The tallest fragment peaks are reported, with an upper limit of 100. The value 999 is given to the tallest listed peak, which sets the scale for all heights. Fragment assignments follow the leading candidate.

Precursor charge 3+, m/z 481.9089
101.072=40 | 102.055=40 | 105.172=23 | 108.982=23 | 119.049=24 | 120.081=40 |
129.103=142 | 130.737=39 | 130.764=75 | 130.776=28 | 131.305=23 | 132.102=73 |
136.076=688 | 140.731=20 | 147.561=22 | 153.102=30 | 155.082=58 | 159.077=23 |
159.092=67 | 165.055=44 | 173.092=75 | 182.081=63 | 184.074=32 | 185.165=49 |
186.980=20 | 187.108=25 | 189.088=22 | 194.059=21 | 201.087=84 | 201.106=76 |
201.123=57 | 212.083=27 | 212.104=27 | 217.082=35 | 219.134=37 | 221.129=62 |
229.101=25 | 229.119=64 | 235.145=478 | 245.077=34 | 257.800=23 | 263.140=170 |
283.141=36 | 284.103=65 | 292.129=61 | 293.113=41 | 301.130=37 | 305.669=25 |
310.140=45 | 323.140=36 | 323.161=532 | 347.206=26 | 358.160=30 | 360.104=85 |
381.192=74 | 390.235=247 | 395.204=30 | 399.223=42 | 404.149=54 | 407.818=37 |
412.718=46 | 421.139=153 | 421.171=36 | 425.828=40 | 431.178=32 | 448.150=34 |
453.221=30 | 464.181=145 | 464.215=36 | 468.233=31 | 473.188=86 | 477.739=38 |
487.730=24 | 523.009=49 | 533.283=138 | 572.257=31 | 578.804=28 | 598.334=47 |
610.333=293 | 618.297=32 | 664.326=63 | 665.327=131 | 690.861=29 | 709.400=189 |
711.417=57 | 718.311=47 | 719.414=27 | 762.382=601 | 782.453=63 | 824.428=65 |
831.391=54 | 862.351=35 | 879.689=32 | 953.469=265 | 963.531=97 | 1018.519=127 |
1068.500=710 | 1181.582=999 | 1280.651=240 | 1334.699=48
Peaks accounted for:
immonium E: 102.055
immonium Y: 136.076
y1+: 182.081
int. ID-CO: 201.123
int. DE-CO: 217.082
int. ID: 229.119
a2+: 235.145
int. DE: 245.077
b2+: 263.140
y5++: 305.669
int. IDE: 358.160
int. DED: 360.104
y3+: 395.204
y7++: 412.718
y8-H2O++: 468.233
int. IDED: 473.188
y5+: 610.333
y6+: 709.400
y7+: 824.428
y8+: 953.469
y9+: 1068.500
y10+: 1181.582
y11+: 1280.651
Putative peptide: YVIDEDVKSGRY
Assignment confidence: 99%
Other possibilities: -
PTMs: none
Chemical formula: C64H98N16O22
Mass error: +0.5 ppm
Intensity explained: 48%
Protein: Cytospin-A (SPECC1L, Q69YQ0)
Position in protein: 477-488
Species: Homo sapiens

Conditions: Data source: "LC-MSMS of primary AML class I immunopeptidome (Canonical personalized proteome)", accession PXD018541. The sample is from Homo sapiens. Conditions of this sample: material: xenograft tumor from NSG mouse; clinical group: acute myeloid leukemia; extract: MHC class I peptides. Digestion protocol: none (no protease). What were the spectra measured on? Q Exactive HF.